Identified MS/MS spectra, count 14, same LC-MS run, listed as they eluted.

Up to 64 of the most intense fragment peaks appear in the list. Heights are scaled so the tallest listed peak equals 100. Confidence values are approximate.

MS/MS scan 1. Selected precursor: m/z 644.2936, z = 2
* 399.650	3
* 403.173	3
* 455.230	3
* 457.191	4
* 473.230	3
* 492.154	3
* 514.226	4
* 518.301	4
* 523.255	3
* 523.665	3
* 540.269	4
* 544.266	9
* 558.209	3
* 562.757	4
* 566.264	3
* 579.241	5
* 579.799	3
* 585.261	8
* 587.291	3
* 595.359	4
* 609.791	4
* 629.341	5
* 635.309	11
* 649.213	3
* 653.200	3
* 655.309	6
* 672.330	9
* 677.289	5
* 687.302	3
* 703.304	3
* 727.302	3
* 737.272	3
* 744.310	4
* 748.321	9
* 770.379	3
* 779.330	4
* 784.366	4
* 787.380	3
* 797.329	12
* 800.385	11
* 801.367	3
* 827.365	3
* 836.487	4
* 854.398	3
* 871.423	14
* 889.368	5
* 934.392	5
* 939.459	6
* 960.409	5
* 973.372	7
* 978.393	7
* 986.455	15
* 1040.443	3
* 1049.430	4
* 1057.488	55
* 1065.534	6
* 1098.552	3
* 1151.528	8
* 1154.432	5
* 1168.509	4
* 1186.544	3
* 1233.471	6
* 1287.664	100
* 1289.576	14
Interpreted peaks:
y3	473.230
y4	544.266
y5	672.330
y6	800.385
y7	871.423
y8	986.455
y9	1057.488
y10	1186.544
b7	744.310
b9	978.393
y3-H2O	455.230
y5-NH3	655.309
y7-NH3	854.398
y9-NH3	1040.443
y10-H2O	1168.509
y10-NH3^2	585.261
b7-NH3	727.302
b8-H2O	797.329
b9-H2O	960.409
Rank 1: TEADAQQAYKY
Assignment confidence: very strong
Other contenders: -
Modified residues: none
Chemical formula: C56H82N14O21
Calculated mass: 1286.5779 Da
Backbone bonds with an ion: 9 of 10

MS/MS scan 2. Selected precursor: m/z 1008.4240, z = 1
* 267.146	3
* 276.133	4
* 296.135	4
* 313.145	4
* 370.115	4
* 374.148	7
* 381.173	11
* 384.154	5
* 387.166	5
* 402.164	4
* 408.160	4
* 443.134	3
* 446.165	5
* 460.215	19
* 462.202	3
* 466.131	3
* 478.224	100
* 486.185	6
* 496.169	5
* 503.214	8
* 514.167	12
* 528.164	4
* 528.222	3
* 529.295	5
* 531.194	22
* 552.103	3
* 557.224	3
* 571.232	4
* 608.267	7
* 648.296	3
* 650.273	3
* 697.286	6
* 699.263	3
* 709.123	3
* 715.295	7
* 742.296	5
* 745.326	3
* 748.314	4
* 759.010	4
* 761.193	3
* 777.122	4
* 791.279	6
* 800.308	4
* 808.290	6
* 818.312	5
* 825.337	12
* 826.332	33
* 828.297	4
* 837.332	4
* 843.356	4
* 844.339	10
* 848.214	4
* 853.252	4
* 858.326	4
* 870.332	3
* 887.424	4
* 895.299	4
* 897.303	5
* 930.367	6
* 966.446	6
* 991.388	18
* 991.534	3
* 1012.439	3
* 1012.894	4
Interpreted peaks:
y3	381.173
y4	478.224
b4	402.164
b5	531.194
b7	715.295
b8	843.356
y2-H2O	276.133
y4-H2O	460.215
y7-H2O	818.312
b4-H2O	384.154
b5-NH3	514.167
b7-H2O	697.286
b8-H2O	825.337
b8-NH3	826.332
a5	503.214
parent-NH3	991.388
internal PSQ	313.145
Rank 1: ATDNEPSQF
Assignment confidence: very strong
Other contenders: -
Modified residues: none
Chemical formula: C42H61N11O18
Calculated mass: 1007.4196 Da
Backbone bonds with an ion: 5 of 8

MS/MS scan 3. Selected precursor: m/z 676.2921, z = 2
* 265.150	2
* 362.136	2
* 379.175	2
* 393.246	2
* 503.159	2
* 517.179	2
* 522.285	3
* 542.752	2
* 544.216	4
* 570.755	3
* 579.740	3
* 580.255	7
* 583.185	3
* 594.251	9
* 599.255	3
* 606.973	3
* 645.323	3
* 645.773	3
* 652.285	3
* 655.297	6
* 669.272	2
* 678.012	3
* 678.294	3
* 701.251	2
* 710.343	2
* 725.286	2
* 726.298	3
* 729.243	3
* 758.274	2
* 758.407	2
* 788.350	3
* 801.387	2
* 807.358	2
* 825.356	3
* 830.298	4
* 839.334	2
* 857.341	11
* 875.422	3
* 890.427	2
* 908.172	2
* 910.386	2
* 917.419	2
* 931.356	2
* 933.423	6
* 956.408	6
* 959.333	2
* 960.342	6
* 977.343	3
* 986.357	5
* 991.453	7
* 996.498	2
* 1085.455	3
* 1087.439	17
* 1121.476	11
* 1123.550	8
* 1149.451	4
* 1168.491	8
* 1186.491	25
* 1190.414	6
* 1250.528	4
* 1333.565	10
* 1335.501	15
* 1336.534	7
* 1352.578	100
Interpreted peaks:
y2	265.150
y3	393.246
y4	522.285
y7	875.422
y9	1121.476
y10	1250.528
b3	362.136
b6	701.251
b7	830.298
b8	959.333
b9	1087.439
b9^2	544.216
b10	1186.491
b10-H2O	1168.491
Rank 1: TEMDSHEEKVF
Assignment confidence: very strong
Other contenders: -
Modified residues: none
Chemical formula: C57H86N14O22S
Calculated mass: 1350.5762 Da
Backbone bonds with an ion: 9 of 10

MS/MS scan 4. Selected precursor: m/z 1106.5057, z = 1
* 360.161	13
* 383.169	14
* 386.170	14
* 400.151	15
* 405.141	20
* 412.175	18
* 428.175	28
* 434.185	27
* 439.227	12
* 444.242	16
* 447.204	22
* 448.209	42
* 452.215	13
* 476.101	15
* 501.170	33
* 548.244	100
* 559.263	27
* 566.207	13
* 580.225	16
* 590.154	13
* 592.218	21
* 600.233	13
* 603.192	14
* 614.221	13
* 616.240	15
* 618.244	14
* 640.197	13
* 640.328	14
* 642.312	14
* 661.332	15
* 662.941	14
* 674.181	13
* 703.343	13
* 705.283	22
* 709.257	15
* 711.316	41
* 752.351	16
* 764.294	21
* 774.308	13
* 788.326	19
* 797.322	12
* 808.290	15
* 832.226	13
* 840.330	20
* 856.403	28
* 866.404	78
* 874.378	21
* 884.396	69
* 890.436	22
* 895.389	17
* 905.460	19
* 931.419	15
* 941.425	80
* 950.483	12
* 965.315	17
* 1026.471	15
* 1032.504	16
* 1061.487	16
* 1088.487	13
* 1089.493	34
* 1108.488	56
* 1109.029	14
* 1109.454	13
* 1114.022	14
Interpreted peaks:
y3	360.161
y4	447.204
y5	548.244
y6	661.332
y8	890.436
b5	559.263
b8	884.396
b9	941.425
b6-H2O	642.312
b8-H2O	866.404
a8	856.403
parent-H2O	1088.487
parent-NH3	1089.493
internal TSHG	383.169
internal ITSH	439.227
internal TQIT	444.242
Rank 1: SETQITSHGF
Assignment confidence: very strong
Other contenders: -
Modified residues: none
Chemical formula: C47H71N13O18
Calculated mass: 1105.5040 Da
Backbone bonds with an ion: 7 of 9

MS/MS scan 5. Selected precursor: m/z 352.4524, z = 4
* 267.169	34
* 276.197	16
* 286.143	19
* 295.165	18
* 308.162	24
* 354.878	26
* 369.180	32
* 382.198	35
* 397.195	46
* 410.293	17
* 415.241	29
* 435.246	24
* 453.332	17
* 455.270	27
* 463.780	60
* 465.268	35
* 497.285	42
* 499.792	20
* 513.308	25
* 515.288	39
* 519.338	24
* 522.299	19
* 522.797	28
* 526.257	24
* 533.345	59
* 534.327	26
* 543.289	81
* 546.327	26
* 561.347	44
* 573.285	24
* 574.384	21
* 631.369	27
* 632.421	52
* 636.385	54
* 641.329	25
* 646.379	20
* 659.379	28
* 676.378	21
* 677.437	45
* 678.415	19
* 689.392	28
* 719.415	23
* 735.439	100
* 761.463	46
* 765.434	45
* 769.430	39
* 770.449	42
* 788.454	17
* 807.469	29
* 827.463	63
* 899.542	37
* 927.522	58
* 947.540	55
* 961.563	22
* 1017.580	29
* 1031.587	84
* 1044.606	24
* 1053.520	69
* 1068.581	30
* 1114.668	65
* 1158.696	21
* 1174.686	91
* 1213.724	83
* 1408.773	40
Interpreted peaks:
y5	765.434
y7^2	497.285
y8^2	561.347
b2	286.143
b4	543.289
b6	770.449
b7^2	463.780
b4-NH3	526.257
b7-NH3^2	455.270
a4	515.288
Rank 1: REKEVKRYLW
Assignment confidence: very strong
Other contenders: -
Modified residues: none
Chemical formula: C65H103N19O16
Calculated mass: 1405.7830 Da
Backbone bonds with an ion: 6 of 9

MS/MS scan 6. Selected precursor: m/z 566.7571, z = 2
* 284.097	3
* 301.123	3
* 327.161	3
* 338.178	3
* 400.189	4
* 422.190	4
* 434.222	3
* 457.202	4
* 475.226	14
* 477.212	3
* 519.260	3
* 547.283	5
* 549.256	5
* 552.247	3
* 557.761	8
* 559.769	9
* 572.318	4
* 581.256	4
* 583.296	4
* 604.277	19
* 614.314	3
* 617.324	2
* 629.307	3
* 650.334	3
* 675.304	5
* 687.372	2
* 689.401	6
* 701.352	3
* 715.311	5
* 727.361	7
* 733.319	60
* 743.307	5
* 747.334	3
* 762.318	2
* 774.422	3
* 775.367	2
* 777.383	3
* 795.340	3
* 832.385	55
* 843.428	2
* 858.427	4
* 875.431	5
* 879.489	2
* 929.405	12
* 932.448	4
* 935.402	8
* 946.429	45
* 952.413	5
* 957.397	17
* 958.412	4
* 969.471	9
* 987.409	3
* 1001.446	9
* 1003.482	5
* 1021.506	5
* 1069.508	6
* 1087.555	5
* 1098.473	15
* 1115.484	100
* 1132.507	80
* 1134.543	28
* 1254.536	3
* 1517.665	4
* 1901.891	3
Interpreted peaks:
y2	338.178
y4	604.277
y5	733.319
y6	832.385
y7	946.429
b2	301.123
b3	400.189
b6	795.340
y5-H2O	715.311
y7-NH3	929.405
b2-NH3	284.097
parent	1132.507
internal EEHR	552.247
Rank 1: WNVEEHRY
Assignment confidence: very strong
Other contenders: -
Modified residues: none
Chemical formula: C51H69N15O15
Calculated mass: 1131.5098 Da
Backbone bonds with an ion: 5 of 7

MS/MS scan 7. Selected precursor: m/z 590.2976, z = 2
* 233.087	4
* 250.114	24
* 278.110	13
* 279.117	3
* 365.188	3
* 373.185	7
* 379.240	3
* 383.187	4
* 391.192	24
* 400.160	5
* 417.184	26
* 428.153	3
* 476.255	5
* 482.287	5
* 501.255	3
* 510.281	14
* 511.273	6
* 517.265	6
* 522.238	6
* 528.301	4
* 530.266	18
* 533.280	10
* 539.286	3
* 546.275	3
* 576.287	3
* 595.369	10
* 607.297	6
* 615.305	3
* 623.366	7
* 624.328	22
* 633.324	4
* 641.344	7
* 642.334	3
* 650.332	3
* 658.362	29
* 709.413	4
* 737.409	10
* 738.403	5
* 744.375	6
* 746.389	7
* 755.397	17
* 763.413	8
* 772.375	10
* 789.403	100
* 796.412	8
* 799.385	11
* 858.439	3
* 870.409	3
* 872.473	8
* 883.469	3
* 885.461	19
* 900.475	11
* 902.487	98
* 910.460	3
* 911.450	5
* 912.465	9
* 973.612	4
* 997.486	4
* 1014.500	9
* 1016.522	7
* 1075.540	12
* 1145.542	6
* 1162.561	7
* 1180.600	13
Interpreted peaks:
y3	417.184
y4	530.266
y5	658.362
y6	789.403
y7	902.487
y8^2	533.280
b2	278.110
b3	391.192
b4	522.238
b5	650.332
b6	763.413
b7	900.475
b8	1014.500
y3-NH3	400.160
y5-NH3	641.344
y6-NH3	772.375
y7-NH3	885.461
b3-H2O	373.185
b6-NH3	746.389
b8-NH3	997.486
a2	250.114
a7	872.473
internal IHN	365.188
internal KIH	379.240
internal MKIH	510.281
b2 isotope	279.117
Rank 1: NYIMKIHNF
Assignment confidence: very strong
Other contenders: -
Modified residues: none
Chemical formula: C55H82N14O13S
Calculated mass: 1178.5906 Da
Backbone bonds with an ion: 8 of 8

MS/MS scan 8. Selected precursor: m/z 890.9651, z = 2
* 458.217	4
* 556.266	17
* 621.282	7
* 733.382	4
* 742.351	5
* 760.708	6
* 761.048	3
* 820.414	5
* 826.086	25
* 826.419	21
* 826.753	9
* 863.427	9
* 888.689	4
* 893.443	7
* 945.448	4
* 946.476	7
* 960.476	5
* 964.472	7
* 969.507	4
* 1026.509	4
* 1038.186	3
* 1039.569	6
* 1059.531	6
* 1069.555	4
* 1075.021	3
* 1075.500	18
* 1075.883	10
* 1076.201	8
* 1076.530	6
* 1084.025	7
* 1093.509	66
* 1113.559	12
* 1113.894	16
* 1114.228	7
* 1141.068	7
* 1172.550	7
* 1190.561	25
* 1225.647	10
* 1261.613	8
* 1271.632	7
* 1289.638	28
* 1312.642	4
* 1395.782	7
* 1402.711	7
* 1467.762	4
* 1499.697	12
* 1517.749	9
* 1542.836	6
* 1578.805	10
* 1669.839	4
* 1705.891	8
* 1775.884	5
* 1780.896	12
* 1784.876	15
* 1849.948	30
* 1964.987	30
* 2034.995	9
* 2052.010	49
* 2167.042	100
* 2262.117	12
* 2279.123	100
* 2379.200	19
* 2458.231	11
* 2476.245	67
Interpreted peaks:
y5	556.266
y6	742.351
y8	969.507
y11	1312.642
b9	1039.569
b10	1225.647
b13	1578.805
parent	1780.896
Rank 1: LNQIDEVKVWPQQPS
Assignment confidence: strong
Other contenders: -
Modified residues: none
Chemical formula: C80H125N21O25
Calculated mass: 1779.9155 Da
Backbone bonds with an ion: 5 of 14

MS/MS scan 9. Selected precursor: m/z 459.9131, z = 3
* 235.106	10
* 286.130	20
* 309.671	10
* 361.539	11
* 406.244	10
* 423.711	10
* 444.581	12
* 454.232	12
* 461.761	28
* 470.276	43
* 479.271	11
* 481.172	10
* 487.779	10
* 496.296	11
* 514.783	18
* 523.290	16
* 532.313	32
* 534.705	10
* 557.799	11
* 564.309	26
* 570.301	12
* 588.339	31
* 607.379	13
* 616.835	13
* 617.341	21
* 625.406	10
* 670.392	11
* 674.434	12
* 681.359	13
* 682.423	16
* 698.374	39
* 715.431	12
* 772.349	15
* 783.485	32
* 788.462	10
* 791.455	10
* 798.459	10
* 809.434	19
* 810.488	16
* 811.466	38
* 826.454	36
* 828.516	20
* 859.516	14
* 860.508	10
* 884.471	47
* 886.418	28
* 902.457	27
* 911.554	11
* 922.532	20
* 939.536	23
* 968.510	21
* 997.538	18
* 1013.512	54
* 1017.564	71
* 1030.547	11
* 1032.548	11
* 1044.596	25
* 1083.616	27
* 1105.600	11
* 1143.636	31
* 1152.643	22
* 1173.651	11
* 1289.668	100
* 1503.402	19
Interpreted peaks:
y6	902.457
y7	1030.547
y8	1143.636
b2	235.106
b7	859.516
b8^2	523.290
b9	1173.651
y5-NH3	772.349
y7-NH3	1013.512
y9-NH3	1289.668
b8-NH3^2	514.783
parent-NH3^3	454.232
b7 isotope	860.508
Rank 1: AYLKLRNWQW
Assignment confidence: very strong
Other contenders: -
Modified residues: none
Chemical formula: C67H96N18O14
Calculated mass: 1376.7353 Da
Backbone bonds with an ion: 6 of 9

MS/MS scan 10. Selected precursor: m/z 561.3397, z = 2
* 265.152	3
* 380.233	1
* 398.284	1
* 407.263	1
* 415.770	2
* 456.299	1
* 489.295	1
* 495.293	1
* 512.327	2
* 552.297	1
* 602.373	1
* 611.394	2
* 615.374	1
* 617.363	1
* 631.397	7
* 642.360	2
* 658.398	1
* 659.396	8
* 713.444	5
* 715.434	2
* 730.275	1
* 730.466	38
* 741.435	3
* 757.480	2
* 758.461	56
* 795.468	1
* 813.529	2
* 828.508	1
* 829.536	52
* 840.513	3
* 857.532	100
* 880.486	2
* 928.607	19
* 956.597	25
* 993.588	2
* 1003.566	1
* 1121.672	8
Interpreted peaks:
y2	265.152
y7	880.486
y8	993.588
b3	398.284
b4	512.327
b5	659.396
b6	758.461
b7	857.532
b8	956.597
b4-NH3	495.293
b5-NH3	642.360
b6-NH3	741.435
b7-NH3	840.513
a5	631.397
a6	730.466
a7	829.536
a8	928.607
parent	1121.672
Rank 1: KIRNFVVVF
Assignment confidence: very strong
Other contenders: -
Modified residues: none
Chemical formula: C55H88N14O11
Calculated mass: 1120.6757 Da
Backbone bonds with an ion: 8 of 8

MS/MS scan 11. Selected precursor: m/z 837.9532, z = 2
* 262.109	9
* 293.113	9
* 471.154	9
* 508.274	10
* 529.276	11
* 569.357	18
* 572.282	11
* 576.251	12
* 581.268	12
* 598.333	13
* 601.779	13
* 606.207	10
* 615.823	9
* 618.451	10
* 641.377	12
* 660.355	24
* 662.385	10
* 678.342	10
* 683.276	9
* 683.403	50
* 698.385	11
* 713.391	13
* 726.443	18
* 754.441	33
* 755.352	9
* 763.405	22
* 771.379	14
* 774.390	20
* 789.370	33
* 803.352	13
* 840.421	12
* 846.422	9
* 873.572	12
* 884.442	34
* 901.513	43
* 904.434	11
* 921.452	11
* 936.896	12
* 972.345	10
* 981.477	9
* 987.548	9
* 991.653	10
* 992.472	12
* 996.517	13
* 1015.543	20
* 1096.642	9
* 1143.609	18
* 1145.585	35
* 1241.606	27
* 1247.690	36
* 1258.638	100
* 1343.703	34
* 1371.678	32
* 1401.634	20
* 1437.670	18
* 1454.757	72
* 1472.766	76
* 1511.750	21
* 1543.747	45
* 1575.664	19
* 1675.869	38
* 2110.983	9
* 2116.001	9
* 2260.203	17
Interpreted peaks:
y6	660.355
y7	774.390
y8	921.452
y9	992.472
b5	569.357
b6	683.403
b7	754.441
b8	901.513
b9	1015.543
b9^2	508.274
b10	1143.609
b11	1258.638
b12	1371.678
b13	1472.766
b14	1543.747
y8-NH3	904.434
b11-NH3	1241.606
b13-H2O	1454.757
b14-H2O^2	763.405
a7	726.443
a9	987.548
a12	1343.703
Rank 1: LIDKVNAFNQDITAL
Assignment confidence: very strong
Other contenders: -
Modified residues: none
Chemical formula: C75H123N19O24
Calculated mass: 1673.8988 Da
Backbone bonds with an ion: 10 of 14

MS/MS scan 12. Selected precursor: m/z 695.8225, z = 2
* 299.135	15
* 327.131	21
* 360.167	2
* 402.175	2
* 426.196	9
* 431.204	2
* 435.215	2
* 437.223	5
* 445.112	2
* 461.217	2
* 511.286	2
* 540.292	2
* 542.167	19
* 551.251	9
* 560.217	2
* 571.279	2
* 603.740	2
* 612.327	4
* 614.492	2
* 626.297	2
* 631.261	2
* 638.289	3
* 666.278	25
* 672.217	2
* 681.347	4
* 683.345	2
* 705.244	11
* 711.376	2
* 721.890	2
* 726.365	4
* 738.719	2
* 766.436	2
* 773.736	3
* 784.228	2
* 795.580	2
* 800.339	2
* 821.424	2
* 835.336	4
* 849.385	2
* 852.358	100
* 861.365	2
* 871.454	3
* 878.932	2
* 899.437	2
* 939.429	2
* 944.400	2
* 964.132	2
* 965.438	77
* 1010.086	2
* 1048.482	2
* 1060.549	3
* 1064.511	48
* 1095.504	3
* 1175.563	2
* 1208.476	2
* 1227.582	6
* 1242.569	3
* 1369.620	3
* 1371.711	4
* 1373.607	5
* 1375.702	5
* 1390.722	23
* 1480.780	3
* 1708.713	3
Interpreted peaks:
y4	551.251
y5	666.278
y6	852.358
y7	965.438
y8	1064.511
y9	1227.582
b2	327.131
b3	426.196
y6-NH3	835.336
a2	299.135
Rank 1: YYVLWDDNRF
Assignment confidence: very strong
Other contenders: -
Modified residues: none
Chemical formula: C67H87N15O18
Calculated mass: 1389.6354 Da
Backbone bonds with an ion: 6 of 9

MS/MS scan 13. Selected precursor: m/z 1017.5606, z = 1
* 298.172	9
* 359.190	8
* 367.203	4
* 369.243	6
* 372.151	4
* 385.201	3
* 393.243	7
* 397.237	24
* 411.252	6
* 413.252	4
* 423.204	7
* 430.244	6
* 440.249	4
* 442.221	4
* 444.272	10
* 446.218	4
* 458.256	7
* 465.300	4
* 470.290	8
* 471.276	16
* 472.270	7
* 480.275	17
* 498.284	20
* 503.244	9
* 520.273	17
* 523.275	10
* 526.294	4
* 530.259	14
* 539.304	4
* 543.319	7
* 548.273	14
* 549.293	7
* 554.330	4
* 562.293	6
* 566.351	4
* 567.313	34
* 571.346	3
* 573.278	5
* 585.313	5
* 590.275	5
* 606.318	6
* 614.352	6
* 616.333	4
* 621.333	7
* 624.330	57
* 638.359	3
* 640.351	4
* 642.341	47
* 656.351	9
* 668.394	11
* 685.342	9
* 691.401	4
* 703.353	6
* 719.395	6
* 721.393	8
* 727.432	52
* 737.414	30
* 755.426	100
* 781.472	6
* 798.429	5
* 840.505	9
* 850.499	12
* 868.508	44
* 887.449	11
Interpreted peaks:
y5	520.273
y6	621.333
b3	298.172
b4	397.237
b5	498.284
b6	585.313
b7	642.341
b8	755.426
b9	868.508
b5-H2O	480.275
b6-H2O	567.313
b7-H2O	624.330
b8-H2O	737.414
b9-H2O	850.499
a4	369.243
a5	470.290
a8	727.432
a9	840.505
internal TSGL	359.190
internal PIVT	411.252
Rank 1: SPIVTSGLIM
Assignment confidence: very strong
Other contenders: -
Modified residues: none
Chemical formula: C45H80N10O14S
Calculated mass: 1016.5576 Da
Backbone bonds with an ion: 7 of 9

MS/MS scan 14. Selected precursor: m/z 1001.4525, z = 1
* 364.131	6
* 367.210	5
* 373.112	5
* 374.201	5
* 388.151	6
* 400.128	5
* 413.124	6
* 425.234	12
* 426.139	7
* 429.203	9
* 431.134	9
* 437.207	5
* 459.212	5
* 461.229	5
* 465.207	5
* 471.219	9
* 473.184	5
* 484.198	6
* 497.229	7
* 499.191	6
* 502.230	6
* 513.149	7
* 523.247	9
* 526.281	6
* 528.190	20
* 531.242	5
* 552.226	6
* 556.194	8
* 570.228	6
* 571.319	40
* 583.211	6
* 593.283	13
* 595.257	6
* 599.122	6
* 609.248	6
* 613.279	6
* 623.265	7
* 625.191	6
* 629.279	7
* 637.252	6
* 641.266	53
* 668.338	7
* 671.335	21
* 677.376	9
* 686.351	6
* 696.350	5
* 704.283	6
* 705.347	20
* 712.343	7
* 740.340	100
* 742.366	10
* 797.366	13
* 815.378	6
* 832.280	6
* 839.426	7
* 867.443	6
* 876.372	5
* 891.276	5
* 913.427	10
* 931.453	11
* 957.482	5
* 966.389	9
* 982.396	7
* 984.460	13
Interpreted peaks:
y5	571.319
y6	686.351
b4	431.134
b5	528.190
b6	641.266
b7	740.340
b8	797.366
y6-H2O	668.338
b4-H2O	413.124
b6-H2O	623.265
a6	613.279
a7	712.343
parent-NH3	984.460
internal DPLV	425.234
Rank 1: DEADPLVGW
Assignment confidence: very strong
Other contenders: -
Modified residues: none
Chemical formula: C45H64N10O16
Calculated mass: 1000.4502 Da
Backbone bonds with an ion: 6 of 8

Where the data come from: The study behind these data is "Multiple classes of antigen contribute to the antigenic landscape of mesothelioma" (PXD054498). The biological source of the sample is Homo sapiens. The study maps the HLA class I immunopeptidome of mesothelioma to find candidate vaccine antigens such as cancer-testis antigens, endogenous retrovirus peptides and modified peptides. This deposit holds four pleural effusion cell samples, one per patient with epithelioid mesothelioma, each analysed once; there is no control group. Protease: none. MS/MS acquired on Bruker Daltonics timsTOF series.